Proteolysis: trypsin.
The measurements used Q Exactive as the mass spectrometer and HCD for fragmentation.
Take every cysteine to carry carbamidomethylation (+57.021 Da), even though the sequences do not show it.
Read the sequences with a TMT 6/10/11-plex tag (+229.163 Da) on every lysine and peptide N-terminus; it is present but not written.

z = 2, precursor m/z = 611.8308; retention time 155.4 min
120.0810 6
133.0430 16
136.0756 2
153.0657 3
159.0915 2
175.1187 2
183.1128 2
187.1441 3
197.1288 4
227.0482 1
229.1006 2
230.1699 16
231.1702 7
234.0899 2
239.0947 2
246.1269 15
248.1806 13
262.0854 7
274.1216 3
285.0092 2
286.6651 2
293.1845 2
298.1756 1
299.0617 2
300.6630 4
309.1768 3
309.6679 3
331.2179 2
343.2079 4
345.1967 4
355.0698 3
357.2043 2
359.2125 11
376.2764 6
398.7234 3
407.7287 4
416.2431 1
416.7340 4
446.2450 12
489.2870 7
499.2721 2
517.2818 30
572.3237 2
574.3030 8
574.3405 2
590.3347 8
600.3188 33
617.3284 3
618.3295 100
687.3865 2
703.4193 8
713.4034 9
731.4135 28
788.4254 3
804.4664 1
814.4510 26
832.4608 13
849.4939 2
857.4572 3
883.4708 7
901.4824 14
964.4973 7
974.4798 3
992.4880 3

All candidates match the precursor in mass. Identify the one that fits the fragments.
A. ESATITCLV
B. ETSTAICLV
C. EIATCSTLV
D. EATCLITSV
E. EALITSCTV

Choose A, ESATITCLV. For the b and y ions, the match counts are 8 for A, 4 for B, 3 for C, 1 for D and 1 for E.

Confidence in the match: high
Annotation: y2 231.1702, b1 359.2125, b2 446.2450, b3 517.2818, b4 618.3295, b5 731.4135, b6 832.4608, b7 992.4880, b3-18 499.2721, b4-18 600.3188, b5-18 713.4034, b6-18 814.4510, b7-18 974.4798, a1 331.2179, a3 489.2870, a4 590.3347, a5 703.4193, a6 804.4664, a7 964.4973, int TC-28 234.0899, int CL-28 246.1269, int TC 262.0854, int CL 274.1216, imm(C(cam)) 133.0430, whole tag 230.1699